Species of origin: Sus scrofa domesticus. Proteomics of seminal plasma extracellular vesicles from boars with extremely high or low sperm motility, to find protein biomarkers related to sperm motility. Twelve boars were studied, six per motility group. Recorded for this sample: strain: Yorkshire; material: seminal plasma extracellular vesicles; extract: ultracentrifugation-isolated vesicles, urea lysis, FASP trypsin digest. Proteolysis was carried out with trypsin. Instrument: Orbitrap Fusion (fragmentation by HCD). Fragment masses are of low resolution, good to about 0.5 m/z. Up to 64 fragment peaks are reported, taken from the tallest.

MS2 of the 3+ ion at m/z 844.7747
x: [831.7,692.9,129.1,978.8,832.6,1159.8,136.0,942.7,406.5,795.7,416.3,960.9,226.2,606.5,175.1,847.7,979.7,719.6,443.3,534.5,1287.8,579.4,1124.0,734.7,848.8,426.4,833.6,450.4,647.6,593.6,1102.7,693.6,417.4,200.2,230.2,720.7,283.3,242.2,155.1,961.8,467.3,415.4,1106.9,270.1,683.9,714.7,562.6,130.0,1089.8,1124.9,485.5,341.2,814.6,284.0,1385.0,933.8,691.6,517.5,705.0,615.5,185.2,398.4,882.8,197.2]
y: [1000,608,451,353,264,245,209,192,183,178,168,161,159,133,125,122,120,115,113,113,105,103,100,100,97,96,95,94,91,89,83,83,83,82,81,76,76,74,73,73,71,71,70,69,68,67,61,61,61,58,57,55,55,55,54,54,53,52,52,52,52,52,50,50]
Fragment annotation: y4 at 406.5, b4-NH3 at 450.4, y5-NH3 at 517.5, y5 at 534.5, b10 2+ at 562.6, a6 at 593.6, y6 at 647.6, y7 at 734.7, y8-NH3 at 814.6, y8 at 831.7, y8 M+1 at 832.6, b8 at 847.7, b9-H2O at 942.7, b9 at 960.9, b9 M+1 at 961.8, y9 at 978.8, y9 M+1 at 979.7, b10 at 1124.0, b10 M+1 at 1124.9
Best hit: KIPQGPPEIYSDTQFPSLQSTAK
Certainty: 99%
Modifications: none
Chemical formula: C114H178N28O37
Precursor error: +4.5 ppm
Intensity explained: 40%
Bonds covered: 9 of 22
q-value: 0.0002
Measured neutral mass: 2531.302 Da
Order not fixed by the main ion series: K1-E8, S11-Q14, S20-K23